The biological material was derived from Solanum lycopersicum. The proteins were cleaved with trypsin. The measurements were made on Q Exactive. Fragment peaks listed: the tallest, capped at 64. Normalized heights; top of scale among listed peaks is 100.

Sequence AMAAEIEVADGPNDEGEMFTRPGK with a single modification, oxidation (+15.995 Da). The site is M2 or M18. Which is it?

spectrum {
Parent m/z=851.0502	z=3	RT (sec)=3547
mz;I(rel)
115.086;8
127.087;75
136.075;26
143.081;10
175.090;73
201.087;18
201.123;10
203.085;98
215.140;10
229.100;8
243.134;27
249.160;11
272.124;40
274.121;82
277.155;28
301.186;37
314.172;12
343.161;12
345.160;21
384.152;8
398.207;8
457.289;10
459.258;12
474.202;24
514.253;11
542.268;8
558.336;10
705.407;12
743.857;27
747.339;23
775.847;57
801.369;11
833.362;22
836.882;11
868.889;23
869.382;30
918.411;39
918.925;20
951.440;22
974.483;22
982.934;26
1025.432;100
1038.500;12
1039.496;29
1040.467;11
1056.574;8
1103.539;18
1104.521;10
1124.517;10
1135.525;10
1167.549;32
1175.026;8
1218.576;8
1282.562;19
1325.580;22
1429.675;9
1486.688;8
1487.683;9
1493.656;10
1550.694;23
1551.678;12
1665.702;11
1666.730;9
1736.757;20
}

The location is M18: AMAAEIEVADGPNDEGEM(+15.99)FTRPGK. On the basis of b2 at 203.085, b3 at 274.121 and y14^2 at 775.847, the site that fits is M18, not M2.

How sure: confident, 99%
Fragment matches: int(AA-CO) 115.086, int(AA) 143.081, a2 175.090, int(AE) 201.087, b2 203.085, int(EI-CO) 215.140, int(EI) 243.134, int(AAE) 272.124, b3 274.121, y3 301.186, int(AEI) 314.172, int(VADG) 343.161, b4 345.160, int(DGPN) 384.152, y4 457.289, b5 474.202, y5 558.336, y6 705.407, y13^2 747.339, y14^2 775.847, y15^2 833.362, y16-CH4SO^2 836.882, y16^2 868.889, y17^2 918.411, y18^2 982.934, y9 1038.500, b11-H2O 1040.467, y10 1167.549, y22^2 1175.026, y11-CH4SO 1218.576, y11 1282.562, y13-CH4SO 1429.675, y14-CH4SO 1486.688, y14-CH4SO isotope 1487.683, y13 1493.656, y14 1550.694, y15 1665.702, y16 1736.757